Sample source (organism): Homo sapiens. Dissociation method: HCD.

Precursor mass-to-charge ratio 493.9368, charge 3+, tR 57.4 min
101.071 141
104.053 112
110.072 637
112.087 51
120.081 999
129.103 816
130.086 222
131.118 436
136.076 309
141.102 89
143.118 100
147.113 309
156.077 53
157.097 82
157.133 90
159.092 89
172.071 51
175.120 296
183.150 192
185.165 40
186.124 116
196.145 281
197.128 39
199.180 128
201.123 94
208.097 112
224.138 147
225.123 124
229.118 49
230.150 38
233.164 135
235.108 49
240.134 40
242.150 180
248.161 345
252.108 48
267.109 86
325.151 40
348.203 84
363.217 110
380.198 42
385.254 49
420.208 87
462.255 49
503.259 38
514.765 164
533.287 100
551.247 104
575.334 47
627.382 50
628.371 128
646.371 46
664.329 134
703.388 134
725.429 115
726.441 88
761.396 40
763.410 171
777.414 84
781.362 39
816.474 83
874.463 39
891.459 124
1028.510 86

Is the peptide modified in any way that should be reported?
No, nothing to report.

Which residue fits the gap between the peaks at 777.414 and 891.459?
Peak-to-peak difference 114.045; matches asparagine (N), residue mass 114.043.

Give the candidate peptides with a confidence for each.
{"LQPIHNLLMGDTK": 0.99}

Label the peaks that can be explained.
mz,ion
101.071,Q immonium
104.053,M immonium
110.072,H immonium
129.103,y1-H2O
130.086,y1-NH3
147.113,y1
224.138,b2-H2O
225.123,b2-NH3
230.150,y2-H2O
242.150,b2
248.161,y2
348.203,internal PIH
420.208,y4
514.765,y9++
551.247,y5
664.329,y6
703.388,b6
777.414,y7
816.474,b7
891.459,y8
1028.510,y9

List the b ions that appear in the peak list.
b2, b6 and b7.

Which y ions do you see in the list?
y1, y2, y4, y5, y6, y7, y8 and y9.

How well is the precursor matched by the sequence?
Compared with the calculated m/z (493.9378), the error amounts to -2.0 ppm.

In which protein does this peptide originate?
Catechol O-methyltransferase (COMT, P21964), residues 43 to 55.